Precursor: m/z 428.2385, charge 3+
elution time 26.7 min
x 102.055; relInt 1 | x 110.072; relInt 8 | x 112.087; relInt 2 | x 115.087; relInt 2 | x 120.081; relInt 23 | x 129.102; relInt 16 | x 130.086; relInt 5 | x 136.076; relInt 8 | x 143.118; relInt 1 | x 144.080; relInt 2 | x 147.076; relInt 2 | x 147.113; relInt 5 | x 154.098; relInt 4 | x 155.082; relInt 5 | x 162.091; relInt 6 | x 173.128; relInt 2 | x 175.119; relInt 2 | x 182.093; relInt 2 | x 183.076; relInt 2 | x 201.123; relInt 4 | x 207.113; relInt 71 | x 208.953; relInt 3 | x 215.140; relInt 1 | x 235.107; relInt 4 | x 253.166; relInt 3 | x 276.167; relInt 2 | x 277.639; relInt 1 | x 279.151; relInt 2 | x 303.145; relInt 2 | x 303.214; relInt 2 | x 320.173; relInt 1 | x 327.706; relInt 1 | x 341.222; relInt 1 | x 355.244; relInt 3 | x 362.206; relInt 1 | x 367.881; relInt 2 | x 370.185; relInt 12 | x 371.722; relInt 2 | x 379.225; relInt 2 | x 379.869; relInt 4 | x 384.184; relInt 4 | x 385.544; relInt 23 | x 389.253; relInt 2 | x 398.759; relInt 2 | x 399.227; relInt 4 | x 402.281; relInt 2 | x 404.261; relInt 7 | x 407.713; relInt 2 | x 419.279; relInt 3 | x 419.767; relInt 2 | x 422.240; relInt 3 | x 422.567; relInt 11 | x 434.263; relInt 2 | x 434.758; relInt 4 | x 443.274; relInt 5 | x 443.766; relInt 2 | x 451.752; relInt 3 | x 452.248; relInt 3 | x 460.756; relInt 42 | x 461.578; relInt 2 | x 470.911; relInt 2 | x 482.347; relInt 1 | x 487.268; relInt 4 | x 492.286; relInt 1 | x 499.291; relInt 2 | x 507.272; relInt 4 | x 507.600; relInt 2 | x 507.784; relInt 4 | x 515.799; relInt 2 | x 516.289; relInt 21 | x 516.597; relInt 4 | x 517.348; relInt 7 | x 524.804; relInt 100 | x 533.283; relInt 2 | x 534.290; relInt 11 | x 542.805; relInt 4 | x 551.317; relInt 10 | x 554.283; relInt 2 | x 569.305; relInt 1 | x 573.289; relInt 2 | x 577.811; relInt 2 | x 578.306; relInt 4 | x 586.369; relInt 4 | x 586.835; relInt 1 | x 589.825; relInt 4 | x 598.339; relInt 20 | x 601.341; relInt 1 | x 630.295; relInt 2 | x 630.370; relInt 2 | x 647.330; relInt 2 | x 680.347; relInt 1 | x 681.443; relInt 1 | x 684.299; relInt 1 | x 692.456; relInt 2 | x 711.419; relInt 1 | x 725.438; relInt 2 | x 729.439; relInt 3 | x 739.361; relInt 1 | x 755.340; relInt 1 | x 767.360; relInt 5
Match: SFYRVNNVRK (confidence 99%)
Mods: none; Theoretical neutral mass: 1281.6942 Da; Error: -0.4 ppm; Protein match: Dedicator of cytokinesis protein 3 (DOCK3, Q8IZD9); Location: 1444-1453; Organism: Homo sapiens; Stretches of unproven order: none
Marked peaks: 112.09 Imm-R-NH3, 120.08 Imm-F, 129.10 y1-H2O, 130.09 y1-NH3, 136.08 Imm-Y, 147.11 y1, 207.11 a2, 235.11 b2, 277.64 b4^2, 303.21 y2, 320.17 internal-YR, 399.23 y9^3, 402.28 y3, 422.24 parent-H2O^3, 422.57 parent-NH3^3, 434.76 y7-NH3^2, 443.27 y7^2, 516.29 y8-NH3^2, 524.80 y8^2, 533.28 internal-YRVN, 589.83 y9-NH3^2, 598.34 y9^2, 630.37 y5, 729.44 y6

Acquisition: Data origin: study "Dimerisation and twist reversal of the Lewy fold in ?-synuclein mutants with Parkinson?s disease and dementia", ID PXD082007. Taxon: Homo sapiens. The sample: material: brain; extract: sarkosyl-insoluble fraction; method: label-free LC-MS/MS, Q Exactive Plus. The digesting enzyme was trypsin. Fragmentation was done with HCD.